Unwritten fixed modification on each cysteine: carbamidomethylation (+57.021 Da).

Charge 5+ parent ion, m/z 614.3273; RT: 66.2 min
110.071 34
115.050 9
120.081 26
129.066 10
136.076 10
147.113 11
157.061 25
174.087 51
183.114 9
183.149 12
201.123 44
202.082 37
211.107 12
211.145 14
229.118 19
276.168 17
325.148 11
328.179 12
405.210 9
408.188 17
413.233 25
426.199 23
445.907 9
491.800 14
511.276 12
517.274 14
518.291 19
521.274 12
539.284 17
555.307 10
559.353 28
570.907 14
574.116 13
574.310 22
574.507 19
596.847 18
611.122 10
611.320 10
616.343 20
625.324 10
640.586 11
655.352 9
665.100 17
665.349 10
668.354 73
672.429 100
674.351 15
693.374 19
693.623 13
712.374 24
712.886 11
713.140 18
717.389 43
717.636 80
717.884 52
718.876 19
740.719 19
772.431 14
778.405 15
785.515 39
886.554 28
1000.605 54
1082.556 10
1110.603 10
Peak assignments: 110.071 imm. H | 120.081 imm. F | 174.087 a2+ | 202.082 b2+ | 276.168 y2+ | 328.179 y5++ | 405.210 y3+ | 413.233 y7++ | 445.907 y13+++ | 518.291 y4+ | 611.320 y12-NH3++ | 655.352 y5+ | 668.354 y13++ | 712.374 y6+ | 718.876 y14++ | 740.719 y21+++ | 778.405 y22+++ | 1082.556 y10+
Proposed peptide: NSPLVSHLSLFDIAHTPGVAADLGHIETR
How sure: very likely, 90%
Also possible: none
Modified residues: none
Precursor mass error: +3.7 ppm
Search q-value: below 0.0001
Protein: Malate dehydrogenase (F2P81_001675, A0A2U9AZG3)
Residues the ladder does not order: N1-S2, P3-H7, S9-H15, P17-V19, A20-D22, T28-R29

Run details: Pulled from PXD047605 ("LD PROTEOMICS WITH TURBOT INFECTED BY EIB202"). Sample origin: Scophthalmus maximus. Conditions of this sample: material: liver lipid droplets; time: 48 hours post-injection; treatment: PBS injection (control). The proteins had been digested by trypsin. The instrument in this experiment was Q Exactive HF; ions were fragmented by HCD.